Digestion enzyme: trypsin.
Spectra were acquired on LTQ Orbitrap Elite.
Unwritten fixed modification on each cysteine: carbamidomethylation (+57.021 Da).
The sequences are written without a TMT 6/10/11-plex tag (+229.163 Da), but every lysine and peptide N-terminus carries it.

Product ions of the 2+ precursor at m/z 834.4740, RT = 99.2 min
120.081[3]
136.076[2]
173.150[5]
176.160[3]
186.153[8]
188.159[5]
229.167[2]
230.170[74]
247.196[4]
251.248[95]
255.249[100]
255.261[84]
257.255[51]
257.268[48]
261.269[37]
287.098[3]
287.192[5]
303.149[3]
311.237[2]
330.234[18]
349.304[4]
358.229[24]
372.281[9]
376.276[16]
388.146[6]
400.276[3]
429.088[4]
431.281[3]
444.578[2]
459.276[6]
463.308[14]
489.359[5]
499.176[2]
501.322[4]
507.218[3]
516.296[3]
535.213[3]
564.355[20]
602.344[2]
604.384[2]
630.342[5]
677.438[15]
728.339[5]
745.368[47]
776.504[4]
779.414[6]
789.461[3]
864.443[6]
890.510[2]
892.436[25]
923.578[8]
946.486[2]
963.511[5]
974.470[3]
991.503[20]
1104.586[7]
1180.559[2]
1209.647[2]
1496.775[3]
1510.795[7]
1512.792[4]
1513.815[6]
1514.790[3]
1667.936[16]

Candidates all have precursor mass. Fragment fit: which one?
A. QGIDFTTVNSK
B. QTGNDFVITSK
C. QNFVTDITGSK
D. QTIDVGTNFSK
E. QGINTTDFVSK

B.

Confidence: firm, 99%
Labelled peaks: immonium F = 120.08, whole tag = 230.17, internal-GND = 287.10, a1 = 330.23, b1 = 358.23, y1 = 376.28, internal-TGND = 388.15, a2 = 431.28, b2 = 459.28, y2 = 463.31, b3 = 516.30, y3 = 564.36, a4 = 602.34, b4 = 630.34, y4 = 677.44, b5-NH3 = 728.34, b5 = 745.37, y5 = 776.50, a6 = 864.44, b6 = 892.44, y6 = 923.58, a7 = 963.51, b7-NH3 = 974.47, b7 = 991.50, b8 = 1104.59, p = 1667.94